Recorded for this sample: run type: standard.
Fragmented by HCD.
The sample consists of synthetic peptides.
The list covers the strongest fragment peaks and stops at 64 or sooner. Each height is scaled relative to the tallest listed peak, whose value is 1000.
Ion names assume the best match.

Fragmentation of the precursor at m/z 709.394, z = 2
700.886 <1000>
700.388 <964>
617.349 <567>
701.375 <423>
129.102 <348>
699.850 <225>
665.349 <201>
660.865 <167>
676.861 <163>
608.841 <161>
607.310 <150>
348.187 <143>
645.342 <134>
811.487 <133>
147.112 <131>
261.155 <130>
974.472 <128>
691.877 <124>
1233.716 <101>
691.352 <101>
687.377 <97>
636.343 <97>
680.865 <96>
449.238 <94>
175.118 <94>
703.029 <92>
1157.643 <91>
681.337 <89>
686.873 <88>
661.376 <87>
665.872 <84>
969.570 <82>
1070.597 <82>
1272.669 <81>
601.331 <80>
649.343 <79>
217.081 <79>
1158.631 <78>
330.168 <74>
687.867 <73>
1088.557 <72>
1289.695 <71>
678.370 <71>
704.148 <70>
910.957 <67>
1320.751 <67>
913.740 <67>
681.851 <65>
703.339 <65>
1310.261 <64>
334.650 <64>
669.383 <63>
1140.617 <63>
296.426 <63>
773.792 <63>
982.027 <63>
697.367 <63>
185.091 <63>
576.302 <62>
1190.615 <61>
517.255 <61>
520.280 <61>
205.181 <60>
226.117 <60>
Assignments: y1 (147.11), y2 (261.16), y3 (348.19), y4 (449.24), y5 (520.28), y6 (607.31), y11 (1233.72), y11^2 (617.35), y12 (1320.75), y12^2 (660.87), b2 (185.09), b7 (811.49), b9 (969.57), b10 (1070.60), b11 (1157.64), b12^2 (636.34), y1-H2O (129.10), y11-NH3^2 (608.84), b11-NH3 (1140.62), precursor-H2O^2 (700.39), precursor-NH3^2 (700.89)
Top candidate: PSPFRLLSATSNK
Probability: 0.99
Theoretical neutral mass: 1416.7725 Da; Explained intensity: 54%; Backbone bonds with an ion: 8 of 12; Order not fixed by the main ion series: P3-L7